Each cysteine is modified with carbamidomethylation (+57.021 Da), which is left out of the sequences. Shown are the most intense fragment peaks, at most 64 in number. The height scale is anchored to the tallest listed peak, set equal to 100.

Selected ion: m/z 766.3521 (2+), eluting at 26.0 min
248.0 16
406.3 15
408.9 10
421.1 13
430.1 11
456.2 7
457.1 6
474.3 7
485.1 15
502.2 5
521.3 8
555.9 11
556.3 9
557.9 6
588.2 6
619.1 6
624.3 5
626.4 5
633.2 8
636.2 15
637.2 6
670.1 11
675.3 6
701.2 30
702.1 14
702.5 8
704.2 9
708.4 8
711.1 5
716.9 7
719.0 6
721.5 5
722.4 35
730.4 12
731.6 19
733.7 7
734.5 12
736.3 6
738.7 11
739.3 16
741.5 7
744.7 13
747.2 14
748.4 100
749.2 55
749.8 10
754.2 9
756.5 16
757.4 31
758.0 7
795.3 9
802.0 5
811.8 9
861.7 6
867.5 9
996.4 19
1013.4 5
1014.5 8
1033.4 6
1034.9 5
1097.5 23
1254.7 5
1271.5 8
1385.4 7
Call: FLSSTSNNM(+15.99)QGTTK (0.99)
Formula: C62H102N18O25S
Theoretical neutral mass: 1530.6984 Da
Error: -5.7 ppm
Share of listed intensity explained: 18%
Bond coverage: 7 of 13
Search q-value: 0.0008
Source protein: Uncharacterized protein (AB1Y20_012735, A0AB34IJI3)
Species: Prymnesium parvum
Precursor neutral mass: 1530.690 Da
Assigned peaks:
| m/z | ion |
|---|---|
| 757.4 | parent-H2O²⁺ |
| 1097.5 | y10 |
| 996.4 | y9 |
| 248.0 | y2 |
| 636.2 | y12²⁺ |
| 406.3 | y4 |
| 795.3 | y7 |
| 1271.5 | y12 |
| 1385.4 | b13 |

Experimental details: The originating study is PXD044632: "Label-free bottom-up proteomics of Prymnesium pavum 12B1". Species sampled: Prymnesium parvum. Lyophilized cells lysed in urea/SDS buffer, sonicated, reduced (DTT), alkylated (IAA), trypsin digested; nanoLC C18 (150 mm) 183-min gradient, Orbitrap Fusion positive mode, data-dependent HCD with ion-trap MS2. Sample details: strain: 12B1; material: lyophilized cell pellet; extract: tryptic peptides (urea/SDS lysate). The digest was prepared with trypsin. The instrument in this experiment was Orbitrap Fusion; ions were fragmented by CID. Expect fragment mass errors of up to 0.5 m/z.